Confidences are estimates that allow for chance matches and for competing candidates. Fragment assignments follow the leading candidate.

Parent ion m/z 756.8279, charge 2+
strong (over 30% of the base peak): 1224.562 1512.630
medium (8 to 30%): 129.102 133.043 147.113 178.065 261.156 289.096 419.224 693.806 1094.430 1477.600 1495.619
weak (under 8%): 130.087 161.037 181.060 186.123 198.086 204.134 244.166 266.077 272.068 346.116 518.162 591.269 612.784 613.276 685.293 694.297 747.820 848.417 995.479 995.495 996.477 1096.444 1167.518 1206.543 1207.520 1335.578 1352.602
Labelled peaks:
147.113  y1
204.134  y2
261.156  y3
419.224  y5
591.269  y7
848.417  y9
995.495  y10
1167.518  y12
1224.562  y13
612.784  y13(2+)
1352.602  y14
289.096  b2
346.116  b3
518.162  b5
1094.430  b10
129.102  y1-H2O
130.087  y1-NH3
186.123  y2-H2O
1206.543  y13-H2O
1207.520  y13-NH3
1335.578  y14-NH3
272.068  b2-NH3
133.043  a1
747.820  precursor-H2O(2+)
Candidate sequences:
#1 C[Carbamidomethyl]QGGDFTRGDGTGGK (99%)
Formula: C59H93N21O24S | Mass error: -0.7 ppm | Matched intensity: 48% | Backbone bonds with an ion: 10 of 14 | Source protein: Peptidyl-prolyl cis-trans isomerase (NEMVEDRAFT_v1g237586, A7SXN2) | Residues: 61-75 | Species: Nematostella vectensis | Precursor neutral mass: 1511.641 Da | Stretches of unproven order: G4-D5, T7-R8, G9-D10, G11-T12

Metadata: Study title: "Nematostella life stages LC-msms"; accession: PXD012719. Biological source: Nematostella vectensis. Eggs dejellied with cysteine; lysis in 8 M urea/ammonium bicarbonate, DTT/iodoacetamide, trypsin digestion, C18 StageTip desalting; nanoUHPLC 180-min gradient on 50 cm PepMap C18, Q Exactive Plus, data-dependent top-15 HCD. enzyme=trypsin. Multiply charged fragments may be listed at their singly charged m/z, since the data were charge-deconvoluted.